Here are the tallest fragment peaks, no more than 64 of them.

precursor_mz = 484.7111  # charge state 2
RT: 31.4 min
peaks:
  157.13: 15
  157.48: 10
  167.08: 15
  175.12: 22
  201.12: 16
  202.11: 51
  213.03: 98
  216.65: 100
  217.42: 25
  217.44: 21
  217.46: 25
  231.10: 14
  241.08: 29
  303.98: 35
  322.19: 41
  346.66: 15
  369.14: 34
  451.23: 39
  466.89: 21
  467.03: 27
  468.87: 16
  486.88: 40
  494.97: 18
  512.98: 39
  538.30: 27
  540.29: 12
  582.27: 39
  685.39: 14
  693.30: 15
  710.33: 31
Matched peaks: 175.12 (y1) | 322.19 (y2) | 451.23 (y3) | 582.27 (y4) | 710.33 (y5) | 693.30 (y5-NH3) | 346.66 (y5-H2O++) | 241.08 (b2-H2O) | 369.14 (b3-H2O) | 231.10 (a2)
Peptide call: EEQMEFR, probability 0.99
Calculated mass: 967.4069 Da; Precursor error: +0.7 ppm; Bond coverage: 5 of 6; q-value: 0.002; Protein match: Guanine nucleotide-binding protein G(T) subunit alpha-2 isoform X1 (gnat2, A0AC58G638); Location: 64-70; Protein's organism: Danio rerio; Neutral mass: 967.408 Da; Stretches of unproven order: none

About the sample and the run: Species of origin: Danio rerio. The sample: material: photoreceptor outer segments (retina); genotype: wild type sibling; time: adult, 5 months; extract: sucrose gradient enriched outer segments. Cleavage enzyme: trypsin. Which instrument and fragmentation? Q Exactive HF and HCD.